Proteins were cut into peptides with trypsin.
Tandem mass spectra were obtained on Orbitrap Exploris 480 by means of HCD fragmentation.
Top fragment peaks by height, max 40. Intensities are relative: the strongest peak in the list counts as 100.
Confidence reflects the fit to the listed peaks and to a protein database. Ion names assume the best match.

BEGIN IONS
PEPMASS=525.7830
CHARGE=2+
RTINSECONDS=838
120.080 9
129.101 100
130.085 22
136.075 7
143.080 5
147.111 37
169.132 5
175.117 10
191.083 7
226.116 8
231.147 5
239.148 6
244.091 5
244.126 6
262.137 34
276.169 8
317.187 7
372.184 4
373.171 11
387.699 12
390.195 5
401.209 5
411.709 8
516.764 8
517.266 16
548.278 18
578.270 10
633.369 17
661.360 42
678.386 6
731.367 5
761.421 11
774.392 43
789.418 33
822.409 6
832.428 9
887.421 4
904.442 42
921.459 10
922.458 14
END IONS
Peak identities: 147.111 is y1, 262.137 is y2, 390.195 is y3, 548.278 is b4, 661.360 is b5, 789.418 is b6, 904.442 is b7, 129.101 is y1-H2O, 130.085 is y1-NH3, 244.126 is y2-H2O, 372.184 is y3-H2O, 373.171 is y3-NH3, 239.148 is b2-NH3, 887.421 is b7-NH3, 633.369 is a5, 761.421 is a6, 517.266 is parent-NH3^2, 244.091 is int QD, 136.075 is immonium Y
Best match: VREYLQDK
Chance of being right: 99%
Modified residues: none
Chemical formula: C46H75N13O15
Observed mass: 1049.551 Da